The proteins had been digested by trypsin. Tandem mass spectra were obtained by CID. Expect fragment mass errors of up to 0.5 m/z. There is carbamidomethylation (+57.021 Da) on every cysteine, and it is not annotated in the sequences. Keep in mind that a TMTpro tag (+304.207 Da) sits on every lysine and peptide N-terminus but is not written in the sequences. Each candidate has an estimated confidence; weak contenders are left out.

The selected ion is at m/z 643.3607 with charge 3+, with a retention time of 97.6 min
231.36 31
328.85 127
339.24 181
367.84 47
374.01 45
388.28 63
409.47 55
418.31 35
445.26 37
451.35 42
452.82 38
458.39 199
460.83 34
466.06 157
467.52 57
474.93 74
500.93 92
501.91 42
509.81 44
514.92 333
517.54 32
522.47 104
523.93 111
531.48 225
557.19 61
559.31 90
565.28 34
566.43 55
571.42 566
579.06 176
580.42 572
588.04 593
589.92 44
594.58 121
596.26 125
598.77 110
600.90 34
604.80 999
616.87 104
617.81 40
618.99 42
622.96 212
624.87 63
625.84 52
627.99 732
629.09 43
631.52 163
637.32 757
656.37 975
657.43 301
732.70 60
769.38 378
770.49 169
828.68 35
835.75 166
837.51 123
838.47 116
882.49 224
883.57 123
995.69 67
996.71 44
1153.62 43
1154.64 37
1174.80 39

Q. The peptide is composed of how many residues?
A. Peptide length = 14 residues.

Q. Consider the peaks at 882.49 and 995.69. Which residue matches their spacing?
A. Spacing 113.20 -> leucine or isoleucine (L/I), residue mass 113.08.

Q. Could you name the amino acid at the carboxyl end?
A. Arginine [R].

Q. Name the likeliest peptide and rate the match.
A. RFS[+79.9663]GTLLLPPLSSR
Confidence: 99%

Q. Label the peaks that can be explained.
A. 656.37 is y6 | 627.99 is b8-H2O(2+) | 588.04 is b8-H3PO4(2+) | 580.42 is b7(2+) or a2 | 571.42 is b7-H2O(2+) | 769.38 is y7 | 657.43 is y6 iso1 | 531.48 is b7-H3PO4(2+) | 882.49 is y8 | 339.24 is b3-H3PO4(2+) | 770.49 is y7 iso1 | 328.85 is y6(2+) | 883.57 is y8 iso1 | 523.93 is b6(2+) | 559.31 is y5 | 474.93 is b6-H3PO4(2+) | 995.69 is y9 | 388.28 is b3(2+) | 367.84 is b4-H3PO4(2+) | 996.71 is y9 iso1 | 1153.62 is y11 | 1174.80 is b8-H3PO4 | 1154.64 is y11 iso1 | 445.26 is y4-NH3 | 418.31 is b5-H3PO4(2+) | 828.68 is b13-H3PO4(2+)

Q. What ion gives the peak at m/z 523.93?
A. Ion: b6(2+). m/z: 523.93. Corresponds to the first 6 residues (RFSGTL), charge 2+.